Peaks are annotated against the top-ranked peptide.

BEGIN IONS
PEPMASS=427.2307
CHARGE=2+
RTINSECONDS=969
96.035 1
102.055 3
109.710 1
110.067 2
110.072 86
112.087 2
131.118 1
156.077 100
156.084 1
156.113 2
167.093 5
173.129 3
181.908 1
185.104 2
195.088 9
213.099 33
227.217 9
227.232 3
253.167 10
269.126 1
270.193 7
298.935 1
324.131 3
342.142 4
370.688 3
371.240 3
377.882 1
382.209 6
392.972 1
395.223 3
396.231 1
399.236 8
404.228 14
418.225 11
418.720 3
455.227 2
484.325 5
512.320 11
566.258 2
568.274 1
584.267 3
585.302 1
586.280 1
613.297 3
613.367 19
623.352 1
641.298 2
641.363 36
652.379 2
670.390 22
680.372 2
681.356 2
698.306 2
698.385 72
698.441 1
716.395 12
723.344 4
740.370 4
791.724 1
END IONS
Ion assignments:
156.077  y1 +H
213.099  y2 +G
342.142  y3 +E
455.227  y4 +L
584.267  y5 +E
740.370  y6 +R
370.688  y6++
270.193  b2 +IR
399.236  b3 +E
512.320  b4 +L
641.363  b5 +E
698.385  b6 +G
195.088  y2-H2O
324.131  y3-H2O
566.258  y5-H2O
723.344  y6-NH3
253.167  b2-NH3
382.209  b3-NH3
623.352  b5-H2O
680.372  b6-H2O
681.356  b6-NH3
371.240  a3
484.325  a4
613.367  a5
670.390  a6
418.225  precursor-H2O++
418.720  precursor-NH3++
102.055  imm E
110.072  imm H
112.087  imm R-NH3
Top candidate: IRELEGH - 99%
Modifications: none | Chemical formula: C36H60N12O12 | Precursor mass error: +1.7 ppm | Protein: Myosin-11a isoform X1 (myh11a, A0A8M9QFE6) | Peptide ends: one end was not made by the enzyme | Order not shown by the fragments: none

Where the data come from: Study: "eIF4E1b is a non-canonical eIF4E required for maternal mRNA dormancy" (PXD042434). The sample is from Danio rerio. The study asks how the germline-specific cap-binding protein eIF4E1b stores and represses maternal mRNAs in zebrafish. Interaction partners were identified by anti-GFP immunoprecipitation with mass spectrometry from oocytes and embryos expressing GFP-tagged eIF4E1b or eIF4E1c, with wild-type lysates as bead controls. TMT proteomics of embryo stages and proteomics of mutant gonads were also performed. The digesting enzyme was trypsin. These are HCD spectra.